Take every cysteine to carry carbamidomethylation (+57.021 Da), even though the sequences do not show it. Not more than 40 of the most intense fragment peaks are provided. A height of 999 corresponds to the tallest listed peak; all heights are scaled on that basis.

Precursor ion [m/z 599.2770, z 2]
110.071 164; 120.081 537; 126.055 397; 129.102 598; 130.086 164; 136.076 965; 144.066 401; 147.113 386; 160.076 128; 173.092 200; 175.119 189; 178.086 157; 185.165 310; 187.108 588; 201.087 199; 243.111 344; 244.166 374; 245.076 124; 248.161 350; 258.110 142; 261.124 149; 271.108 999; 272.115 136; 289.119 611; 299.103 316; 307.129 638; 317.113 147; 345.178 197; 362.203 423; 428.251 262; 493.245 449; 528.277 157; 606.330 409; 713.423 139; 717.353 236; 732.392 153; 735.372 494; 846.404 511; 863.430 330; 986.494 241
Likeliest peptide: [Acetyl]-EYQELMNTK
Match confidence: 80%
Close rivals: n/a
Neutral mass: 1196.539 Da
Ions assigned:
- y1, 147.113
- y2, 248.161
- y3, 362.203
- y4, 493.245
- y5, 606.330
- y6, 735.372
- y7, 863.430
- y1-H2O, 129.102
- y1-NH3, 130.086
- y3-NH3, 345.178
- y7-NH3, 846.404
- b2-H2O, 317.113
- a1, 144.066
- a2, 307.129
- int QE, 258.110
- imm(Y), 136.076

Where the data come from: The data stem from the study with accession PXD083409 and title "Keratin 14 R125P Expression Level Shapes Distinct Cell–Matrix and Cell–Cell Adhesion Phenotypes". This sample is of Homo sapiens origin. Sample conditions: material: integrin adhesion complexes from keratinocytes; time: 72 h culture; extract: DTBP-crosslinked integrin adhesion complex isolation, in-gel trypsin digestion. The peptides result from digestion with trypsin. Spectra were acquired on Q Exactive HF.